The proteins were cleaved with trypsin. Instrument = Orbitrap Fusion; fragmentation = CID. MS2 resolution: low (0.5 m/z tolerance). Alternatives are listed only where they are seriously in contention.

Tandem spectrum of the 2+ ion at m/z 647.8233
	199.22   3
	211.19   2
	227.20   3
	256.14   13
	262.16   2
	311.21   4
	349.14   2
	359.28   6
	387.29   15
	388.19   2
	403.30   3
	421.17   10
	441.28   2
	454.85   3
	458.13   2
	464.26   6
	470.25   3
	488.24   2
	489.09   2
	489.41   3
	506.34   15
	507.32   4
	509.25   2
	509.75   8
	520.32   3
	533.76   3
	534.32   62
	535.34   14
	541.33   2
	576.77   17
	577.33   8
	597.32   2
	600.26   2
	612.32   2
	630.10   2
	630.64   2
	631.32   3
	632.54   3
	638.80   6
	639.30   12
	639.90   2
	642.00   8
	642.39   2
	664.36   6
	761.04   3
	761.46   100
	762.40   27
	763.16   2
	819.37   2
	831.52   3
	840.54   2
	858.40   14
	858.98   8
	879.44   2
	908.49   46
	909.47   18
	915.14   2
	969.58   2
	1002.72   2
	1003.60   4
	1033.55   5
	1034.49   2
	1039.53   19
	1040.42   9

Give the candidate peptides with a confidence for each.
AAIMFPSLDSSR (confident, 99%)

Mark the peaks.
y2 at 262.16; y4 at 464.26; y5 at 577.33; y6 at 664.36; y7 at 761.46; y8 at 908.49; y8++ at 454.85; y9 at 1039.53; y9++ at 520.32; y10++ at 576.77; b3 at 256.14; b4 at 387.29; b5 at 534.32; b6 at 631.32; b8 at 831.52; b10 at 1033.55; a4 at 359.28; a5 at 506.34; b4 iso1 at 388.19; b5 iso1 at 535.34; y7 iso1 at 762.40; y8 iso1 at 909.47; b10 iso1 at 1034.49; y9 iso1 at 1040.42

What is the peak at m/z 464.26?
m/z 464.26 represents y4, namely the last 4 residues (DSSR), charge 1+.

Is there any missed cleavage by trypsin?
Missed sites: 0.

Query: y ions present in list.
y2, y4, y5, y6, y7, y8, y9 and y10.

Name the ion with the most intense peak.
It is y7 at m/z 761.46: the last 7 residues (PSLDSSR), charge 1+.